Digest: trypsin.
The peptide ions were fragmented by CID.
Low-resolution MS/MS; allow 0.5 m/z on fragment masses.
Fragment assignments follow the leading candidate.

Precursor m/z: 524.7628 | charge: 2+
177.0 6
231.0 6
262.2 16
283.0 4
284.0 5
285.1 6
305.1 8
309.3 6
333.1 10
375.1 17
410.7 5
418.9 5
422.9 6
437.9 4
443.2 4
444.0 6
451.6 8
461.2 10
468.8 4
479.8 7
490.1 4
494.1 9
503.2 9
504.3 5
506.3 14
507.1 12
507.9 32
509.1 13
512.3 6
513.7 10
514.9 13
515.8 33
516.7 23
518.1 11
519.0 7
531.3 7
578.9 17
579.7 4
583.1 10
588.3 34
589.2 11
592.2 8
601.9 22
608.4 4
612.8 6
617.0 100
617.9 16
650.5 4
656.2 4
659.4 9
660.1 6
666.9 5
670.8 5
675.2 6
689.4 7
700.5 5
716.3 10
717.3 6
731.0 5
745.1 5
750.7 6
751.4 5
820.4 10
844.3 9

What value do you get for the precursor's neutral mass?
A neutral mass of 1047.511 Da follows from (m/z − 1.00728) × 2.

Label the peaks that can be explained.
mz,ion
375.1,y3 +AER
531.3,y5 +GV
588.3,y6 +G
716.3,y7 +Q
844.3,y9 +GA
262.2,b3 +GFG
333.1,b4 +A
461.2,b5 +Q
518.1,b6 +G
443.2,b5-H2O
177.0,a2
305.1,a4
515.8,precursor-H2O++
589.2,y6 13C

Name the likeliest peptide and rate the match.
GFGAQGGVAER
Est. probability: 0.99
Also possible: n/a

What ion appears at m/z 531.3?
The peak at m/z 531.3 is assigned to y5, which represents the last 5 residues (GVAER), charge 1+.

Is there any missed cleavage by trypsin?
No site was missed.